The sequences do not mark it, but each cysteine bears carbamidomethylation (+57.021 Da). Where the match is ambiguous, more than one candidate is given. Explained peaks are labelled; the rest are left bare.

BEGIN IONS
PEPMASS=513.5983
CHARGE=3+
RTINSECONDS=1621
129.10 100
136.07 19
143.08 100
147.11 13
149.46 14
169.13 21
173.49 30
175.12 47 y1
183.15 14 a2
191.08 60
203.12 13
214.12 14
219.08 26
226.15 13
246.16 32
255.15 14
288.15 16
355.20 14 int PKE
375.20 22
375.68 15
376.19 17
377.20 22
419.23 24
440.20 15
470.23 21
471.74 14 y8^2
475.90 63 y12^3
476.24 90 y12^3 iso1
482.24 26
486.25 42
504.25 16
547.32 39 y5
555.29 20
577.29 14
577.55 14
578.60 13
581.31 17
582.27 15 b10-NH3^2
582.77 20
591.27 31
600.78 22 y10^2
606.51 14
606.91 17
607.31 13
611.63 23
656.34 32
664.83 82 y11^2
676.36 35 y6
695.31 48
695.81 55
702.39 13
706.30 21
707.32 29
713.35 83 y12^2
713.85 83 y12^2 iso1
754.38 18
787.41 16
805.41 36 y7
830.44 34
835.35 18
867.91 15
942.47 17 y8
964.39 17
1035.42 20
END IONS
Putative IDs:
1. LPKEEHEETSAIR (prob. 99%)
Mods: none | Chemical formula: C65H107N19O24 | Calculated mass: 1537.7736 Da | Matched intensity: 35% | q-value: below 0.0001 | Source protein: SEC24 homolog D, COPII coat complex component (Sec24d, Q6NXL1) | Protein positions: 472-484 | Protein's organism: Mus musculus | Measured neutral mass: 1537.773 Da | Residues whose order the peaks leave open: T9-I12
Further peaks fit a co-eluting peptide: SMVNTKPEKAEEDSEEAR/4 at m/z 513.24, with b2 219.08, y2 246.16, y3 375.20, y5 591.27, y6 706.30, y7 835.35, y8 964.39, y9 1035.42

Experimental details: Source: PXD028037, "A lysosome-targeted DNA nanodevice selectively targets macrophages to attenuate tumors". The sample analysed here came from Mus musculus. Cleavage enzyme: trypsin. The peptide ions were fragmented by HCD; the mass spectrometer was Orbitrap Fusion Lumos.